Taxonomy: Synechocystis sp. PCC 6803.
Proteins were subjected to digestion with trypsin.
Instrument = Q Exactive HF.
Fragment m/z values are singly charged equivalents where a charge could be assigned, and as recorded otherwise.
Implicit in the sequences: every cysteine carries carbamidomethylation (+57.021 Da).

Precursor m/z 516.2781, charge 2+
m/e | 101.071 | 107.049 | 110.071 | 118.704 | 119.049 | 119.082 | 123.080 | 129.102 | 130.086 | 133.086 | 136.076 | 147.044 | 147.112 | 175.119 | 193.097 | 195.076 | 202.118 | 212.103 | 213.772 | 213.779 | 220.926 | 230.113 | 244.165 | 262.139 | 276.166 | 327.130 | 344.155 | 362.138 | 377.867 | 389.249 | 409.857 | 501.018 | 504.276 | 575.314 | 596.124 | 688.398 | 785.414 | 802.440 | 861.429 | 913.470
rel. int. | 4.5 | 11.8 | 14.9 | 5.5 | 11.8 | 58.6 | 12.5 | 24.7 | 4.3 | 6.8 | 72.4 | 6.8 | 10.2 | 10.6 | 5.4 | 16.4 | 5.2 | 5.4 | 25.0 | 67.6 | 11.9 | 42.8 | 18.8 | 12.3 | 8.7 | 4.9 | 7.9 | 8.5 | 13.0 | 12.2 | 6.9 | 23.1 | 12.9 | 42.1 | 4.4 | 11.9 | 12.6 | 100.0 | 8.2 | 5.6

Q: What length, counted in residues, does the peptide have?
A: It contains 9 residues.

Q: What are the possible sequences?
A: TQNLADITR (confidence 0.99)

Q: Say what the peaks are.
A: 101.071 imm(Q), 175.119 y(1)+, 202.118 a(2)+, 212.103 b(2)-H2O+, 230.113 b(2)+, 276.166 y(2)+, 327.130 b(3)-NH3+, 344.155 b(3)+, 389.249 y(3)+, 504.276 y(4)+, 575.314 y(5)+, 688.398 y(6)+, 785.414 y(7)-NH3+, 802.440 y(7)+, 913.470 y(8)-NH3+

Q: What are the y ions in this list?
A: y1, y2, y3, y4, y5, y6 and y7.

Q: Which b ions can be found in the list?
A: b2 and b3.

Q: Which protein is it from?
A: Bifunctional protein FolD (folD, Q55626), residues 198 to 206.